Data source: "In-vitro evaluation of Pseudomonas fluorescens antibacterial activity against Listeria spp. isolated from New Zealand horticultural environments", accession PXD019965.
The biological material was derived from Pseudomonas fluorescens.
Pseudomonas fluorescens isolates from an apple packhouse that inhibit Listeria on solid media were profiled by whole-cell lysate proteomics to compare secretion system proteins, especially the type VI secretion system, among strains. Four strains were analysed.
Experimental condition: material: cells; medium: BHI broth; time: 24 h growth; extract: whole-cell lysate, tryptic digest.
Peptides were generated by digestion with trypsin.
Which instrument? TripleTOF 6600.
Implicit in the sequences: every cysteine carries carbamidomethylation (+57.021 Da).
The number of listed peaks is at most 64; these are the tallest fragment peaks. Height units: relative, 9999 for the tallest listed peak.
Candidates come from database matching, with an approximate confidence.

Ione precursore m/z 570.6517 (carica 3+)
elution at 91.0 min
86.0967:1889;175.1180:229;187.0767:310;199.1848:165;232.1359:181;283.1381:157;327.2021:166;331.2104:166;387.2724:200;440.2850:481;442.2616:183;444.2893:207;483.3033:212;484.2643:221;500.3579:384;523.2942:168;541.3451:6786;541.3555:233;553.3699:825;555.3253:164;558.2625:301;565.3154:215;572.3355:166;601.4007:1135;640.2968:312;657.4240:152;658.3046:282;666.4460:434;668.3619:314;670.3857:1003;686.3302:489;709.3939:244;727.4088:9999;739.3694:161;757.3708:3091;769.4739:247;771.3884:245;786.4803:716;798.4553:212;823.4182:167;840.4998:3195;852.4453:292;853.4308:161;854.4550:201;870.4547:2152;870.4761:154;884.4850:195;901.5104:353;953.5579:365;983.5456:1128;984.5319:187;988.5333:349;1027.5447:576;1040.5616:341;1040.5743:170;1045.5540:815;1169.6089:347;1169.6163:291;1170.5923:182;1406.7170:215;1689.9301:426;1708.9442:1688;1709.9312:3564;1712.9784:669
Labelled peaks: {"immonium L/I": 86.10, "y1": 175.12, "y2": 232.14, "y3": 331.21, "y4": 444.29, "y5": 541.35, "y6": 670.39, "b6": 686.33, "y7-H2O": 709.39, "y7": 727.41, "b7-H2O": 739.37, "b7": 757.37, "y8": 840.50, "b8-H2O": 852.45, "b8-NH3": 853.43, "b8": 870.45, "b9": 983.55, "b10": 1040.56, "b11": 1169.61, "p": 1709.93}
Match: VSELEQALLGEPLVGR, probability 0.99
Formula: C75H128N20O25; Matched intensity: 70%; Bond coverage: 10 of 15; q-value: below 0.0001; Protein: Glutamine--fructose-6-phosphate aminotransferase [isomerizing] (glmS, C3K1E2); Location: 52-67; Protein's organism: Pseudomonas fluorescens; Stretches of unproven order: V1-Q6